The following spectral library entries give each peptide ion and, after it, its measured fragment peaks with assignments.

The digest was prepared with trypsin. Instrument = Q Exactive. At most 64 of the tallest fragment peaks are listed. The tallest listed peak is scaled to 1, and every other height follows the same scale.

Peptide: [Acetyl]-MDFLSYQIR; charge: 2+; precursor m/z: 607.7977
86.097,0.471 imm(L/I)
86.467,0.099
89.866,0.124
100.746,0.101
104.053,0.141 imm(M)
113.735,0.167
120.081,1.000 imm(F)
121.757,0.098
123.966,0.084
129.102,0.108
136.076,0.120 imm(Y)
138.846,0.098
140.919,0.084
142.660,0.093
147.134,0.092
148.553,0.140
158.048,0.089
166.395,0.086
174.059,0.101 b1
184.327,0.094
197.528,0.090
202.195,0.091
235.108,0.131
239.095,0.114
262.441,0.096
289.086,0.173 b2
307.543,0.093
338.480,0.109
406.991,0.091
416.818,0.111
451.185,0.190
455.097,0.096
648.133,0.096
666.360,0.197 y5
681.119,0.094
731.922,0.126
731.965,0.105
779.443,0.123 y6
787.686,0.109
800.674,0.099
1020.033,0.101
1161.187,0.106
1196.570,0.096
Probability: 99%

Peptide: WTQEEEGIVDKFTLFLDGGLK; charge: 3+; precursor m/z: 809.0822
170.060,0.441
170.097,0.343
172.300,0.076
186.900,0.074
187.087,0.128
215.118,0.188
216.113,0.093
226.119,0.183
227.082,0.092
227.748,0.082
230.114,0.186 int TQ
241.082,0.310 int EE-H2O
242.129,0.429
243.113,0.150
244.129,0.158 int DK
253.097,0.293
257.738,0.076
258.108,0.363 int QE
259.092,0.175 int EE
260.139,0.364 a2
260.196,0.099 y2
263.269,0.087
271.108,0.579
274.642,0.074
288.134,0.489 b2
316.114,0.125 int EEG
352.115,0.102
368.402,0.086
370.124,0.162
374.240,1.000 y4
398.182,0.121 b3-H2O
399.165,0.122 b3-NH3
452.145,0.085
472.366,0.087
486.023,0.076
489.267,0.499 y5
506.573,0.083
528.209,0.117 b4-NH3
530.930,0.085
551.245,0.071
602.351,0.406 y6
615.022,0.076
637.332,0.077
712.242,0.099
749.421,0.545 y7
767.633,0.085
862.503,0.483 y8
867.675,0.096
884.335,0.082
920.736,0.083
963.552,0.607 y9
1047.496,0.106
1110.618,0.693 y10
1214.512,0.088
1238.709,0.148 y11
1353.739,0.396 y12
1452.804,0.412 y13
1622.912,0.113 y15
1629.100,0.096
2175.513,0.093
2297.313,0.091
Probability: 99%